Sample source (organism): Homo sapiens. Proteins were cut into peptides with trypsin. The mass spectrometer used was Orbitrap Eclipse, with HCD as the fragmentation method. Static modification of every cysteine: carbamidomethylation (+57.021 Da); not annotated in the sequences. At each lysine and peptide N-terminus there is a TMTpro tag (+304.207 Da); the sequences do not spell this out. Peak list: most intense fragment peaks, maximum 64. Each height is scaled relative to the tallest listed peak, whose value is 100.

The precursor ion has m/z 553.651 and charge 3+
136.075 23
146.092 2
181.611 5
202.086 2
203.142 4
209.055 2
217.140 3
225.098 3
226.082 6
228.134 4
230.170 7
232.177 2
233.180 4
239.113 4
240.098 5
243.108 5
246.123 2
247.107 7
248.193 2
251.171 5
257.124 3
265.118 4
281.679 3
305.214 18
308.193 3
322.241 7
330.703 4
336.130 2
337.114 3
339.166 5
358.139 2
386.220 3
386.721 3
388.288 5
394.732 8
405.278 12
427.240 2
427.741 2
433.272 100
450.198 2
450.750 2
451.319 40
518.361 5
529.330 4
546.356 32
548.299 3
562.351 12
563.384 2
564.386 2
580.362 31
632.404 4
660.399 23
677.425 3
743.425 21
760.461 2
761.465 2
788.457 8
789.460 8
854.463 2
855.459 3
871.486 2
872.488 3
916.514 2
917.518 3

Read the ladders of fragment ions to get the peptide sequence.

For the precursor at m/z 553.651 in charge state 3+, the neutral mass is 1657.931 Da.

y ions read from the C-terminal end; the starting point is water plus a proton (19.018):
y1 451.319: +432.301 = K(+304.21)
y2 580.362: +129.043 = E
y3 743.425: +163.063 = Y
y4 871.486: +128.061 = Q
How far from the last y ion to MH+? 787.45 = a stretch that the mass alone does not identify

Here is the b series, read from the N-terminus and starting from a proton (1.007):
b1 433.272: +432.265 = Q with the terminal +304.21
b2 546.356: +113.084 = L/I
b3 660.399: +114.043 = N
b4 788.457: +128.058 = Q
b5 916.514: +128.057 = Q
What remains between the final b ion and the whole peptide (MH+, less water)? 724.41 = a stretch that the mass alone does not identify

The spectrum is assigned to QLNQQYEK, calculated mass 1657.928 Da. The ladders do not distinguish L from I.

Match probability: 99%
Peak labels:
- 451.319: y1
- 580.362: y2
- 743.425: y3
- 871.486: y4
- 433.272: b1
- 546.356: b2
- 660.399: b3
- 788.457: b4
- 916.514: b5
- 562.351: y2-H2O
- 281.679: y2-H2O++
- 854.463: y4-NH3
- 427.240: y4-H2O++
- 529.330: b2-NH3
- 405.278: a1
- 518.361: a2
- 632.404: a3
- 760.461: a4
- 228.134: int LN
- 243.108: int NQ
- 257.124: int QQ
- 136.075: Y immonium
- 305.214: tag ion